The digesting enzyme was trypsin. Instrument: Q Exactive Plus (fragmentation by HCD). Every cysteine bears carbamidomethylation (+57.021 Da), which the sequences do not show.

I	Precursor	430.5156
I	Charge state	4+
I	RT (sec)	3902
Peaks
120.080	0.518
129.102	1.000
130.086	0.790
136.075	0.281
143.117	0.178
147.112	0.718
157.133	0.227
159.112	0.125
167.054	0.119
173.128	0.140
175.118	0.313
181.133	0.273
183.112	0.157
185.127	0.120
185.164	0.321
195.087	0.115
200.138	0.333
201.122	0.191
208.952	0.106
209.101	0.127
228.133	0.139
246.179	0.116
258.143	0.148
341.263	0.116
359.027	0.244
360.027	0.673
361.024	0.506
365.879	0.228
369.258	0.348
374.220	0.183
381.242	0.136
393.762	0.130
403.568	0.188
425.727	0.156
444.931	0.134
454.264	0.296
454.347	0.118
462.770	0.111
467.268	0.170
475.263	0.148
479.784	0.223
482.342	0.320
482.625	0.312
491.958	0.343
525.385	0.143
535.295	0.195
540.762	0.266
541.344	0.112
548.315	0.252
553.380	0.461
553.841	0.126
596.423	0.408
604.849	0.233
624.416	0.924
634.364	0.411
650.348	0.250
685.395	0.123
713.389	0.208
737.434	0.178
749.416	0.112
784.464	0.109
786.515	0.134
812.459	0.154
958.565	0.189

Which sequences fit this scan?
RVIIAAHGN(deam)SLRALVK - near certain, 98%

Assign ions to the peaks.
129.102 (y1-H2O), 624.416 (b6), 130.086 (y1-NH3), 147.112 (y1), 120.080 (b2-NH3++), 553.380 (b5), 596.423 (a6), 369.258 (b3), 491.958 (b14+++), 482.342 (b4), 454.264 (b13+++), 548.315 (y10++), 365.879 (y10+++), 479.784 (y9++), 958.565 (y9), 737.434 (b14++), 467.268 (b9++), 525.385 (a5), 381.242 (b7++), 786.515 (y7), 393.762 (y7++), 454.347 (a4), 341.263 (a3), 246.179 (y2)

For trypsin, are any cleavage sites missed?
Yes, 2: after R1 and R12.

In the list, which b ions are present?
b3, b4, b5, b6, b7, b9, b13 and b14.

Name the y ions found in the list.
y1, y2, y7, y9 and y10.